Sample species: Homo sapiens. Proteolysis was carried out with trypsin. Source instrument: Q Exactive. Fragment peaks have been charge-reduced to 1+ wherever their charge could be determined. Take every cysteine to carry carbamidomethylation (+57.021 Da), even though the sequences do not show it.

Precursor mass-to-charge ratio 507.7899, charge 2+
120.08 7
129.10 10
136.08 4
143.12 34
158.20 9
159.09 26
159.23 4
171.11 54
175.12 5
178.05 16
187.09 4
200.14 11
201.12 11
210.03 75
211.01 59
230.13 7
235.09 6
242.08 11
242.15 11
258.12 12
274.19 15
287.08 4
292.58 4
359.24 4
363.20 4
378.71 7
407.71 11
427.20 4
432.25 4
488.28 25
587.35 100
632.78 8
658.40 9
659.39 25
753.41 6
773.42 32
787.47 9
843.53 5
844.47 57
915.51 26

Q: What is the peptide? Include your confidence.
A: VAAWVEALR
Assignment confidence: 99%

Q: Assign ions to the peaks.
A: 143.12 a2 | 159.09 imm(W) | 171.11 b2 | 175.12 y1 | 230.13 internal-AW-CO | 242.15 b3 | 258.12 internal-AW | 359.24 y3 | 378.71 y6-NH3 2+ | 488.28 y4 | 587.35 y5 | 773.42 y6 | 844.47 y7 | 915.51 y8

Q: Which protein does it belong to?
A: CDKN2A-interacting protein (CDKN2AIP, Q9NXV6), residues 15 to 23.